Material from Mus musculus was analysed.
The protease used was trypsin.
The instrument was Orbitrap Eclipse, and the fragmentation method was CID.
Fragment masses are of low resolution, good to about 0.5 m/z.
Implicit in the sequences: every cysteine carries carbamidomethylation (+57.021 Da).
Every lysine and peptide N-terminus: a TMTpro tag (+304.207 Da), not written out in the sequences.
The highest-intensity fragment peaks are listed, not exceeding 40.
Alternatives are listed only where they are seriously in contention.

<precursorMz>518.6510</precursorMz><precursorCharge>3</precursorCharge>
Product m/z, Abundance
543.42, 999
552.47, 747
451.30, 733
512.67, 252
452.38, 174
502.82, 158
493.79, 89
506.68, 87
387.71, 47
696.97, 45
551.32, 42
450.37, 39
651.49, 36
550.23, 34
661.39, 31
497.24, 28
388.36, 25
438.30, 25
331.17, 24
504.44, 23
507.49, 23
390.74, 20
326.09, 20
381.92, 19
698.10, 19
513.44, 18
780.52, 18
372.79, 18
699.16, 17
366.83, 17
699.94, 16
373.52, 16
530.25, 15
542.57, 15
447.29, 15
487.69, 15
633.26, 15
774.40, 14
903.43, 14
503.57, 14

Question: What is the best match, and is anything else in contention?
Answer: EQVLETVK
P(correct): 99%
Competing matches: none

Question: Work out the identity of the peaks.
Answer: 387.71 (b(4)^2) | 390.74 (y(4)^2) | 438.30 (y(5)-18^2) | 451.30 (y(1)) | 493.79 (b(6)-18^2) | 502.82 (b(6)^2) | 512.67 (prec-18^3) | 543.42 (b(7)-18^2) | 550.23 (y(2)) | 552.47 (b(7)^2) | 651.49 (y(3)) | 661.39 (b(3))

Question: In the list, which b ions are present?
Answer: b3, b4, b6 and b7.